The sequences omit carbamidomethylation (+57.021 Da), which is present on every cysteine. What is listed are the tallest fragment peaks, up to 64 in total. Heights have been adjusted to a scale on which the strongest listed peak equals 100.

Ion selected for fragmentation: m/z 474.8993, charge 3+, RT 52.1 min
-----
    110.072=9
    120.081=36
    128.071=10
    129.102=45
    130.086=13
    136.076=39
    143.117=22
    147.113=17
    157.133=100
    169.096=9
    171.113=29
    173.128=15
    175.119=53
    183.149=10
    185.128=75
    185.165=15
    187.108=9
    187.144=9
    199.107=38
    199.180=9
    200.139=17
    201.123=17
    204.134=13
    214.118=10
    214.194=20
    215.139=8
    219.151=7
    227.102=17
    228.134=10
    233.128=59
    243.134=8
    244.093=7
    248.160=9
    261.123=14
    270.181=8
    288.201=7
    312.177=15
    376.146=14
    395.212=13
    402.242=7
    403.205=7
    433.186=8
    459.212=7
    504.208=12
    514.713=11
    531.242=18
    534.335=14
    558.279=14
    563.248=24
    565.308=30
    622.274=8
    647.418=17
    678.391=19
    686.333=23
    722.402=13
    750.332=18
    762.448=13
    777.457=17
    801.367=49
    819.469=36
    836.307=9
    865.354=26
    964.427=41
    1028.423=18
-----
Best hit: ALLPYDQYM(ox)HR [high]
Modifications: oxidation on M9
Elemental formula: C64H95N17O18S
Calculated mass: 1421.6762 Da
Mass error: -0.1 ppm
Explained intensity: 46%
Bonds covered: 9 of 10
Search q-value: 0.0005
Specificity: one end was not made by the enzyme
Stretches of unproven order: A1-L2
Explained peaks: 157.133: a2, 185.128: b2, 175.119: y1, 801.367: y6-CH4SO, 964.427: y7-CH4SO, 136.076: Y immonium, 865.354: y6, 563.248: y8(2+), 686.333: y5-CH4SO, 750.332: y5, 1028.423: y7, 531.242: y8-CH4SO(2+), 312.177: y2, 558.279: y4-CH4SO, 376.146: int PYD, 395.212: y3-CH4SO, 504.208: int PYDQ, 514.713: y7(2+), 110.072: H immonium, 622.274: y4, 433.186: y6(2+), 459.212: y3

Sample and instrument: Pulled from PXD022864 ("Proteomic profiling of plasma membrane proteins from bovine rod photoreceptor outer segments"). Organisms in this study: Bos taurus and Mus musculus. Proteomic profiling of photoreceptor outer segment plasma membrane proteins using label-free quantitation. These runs are mouse retina serial sections (protein distribution across retinal layers) and mouse rod outer segment absolute quantification runs. Conditions of this sample: material: retina serial section; section number: 4. The proteins underwent trypsin digestion. Acquisition: HCD on Q Exactive HF.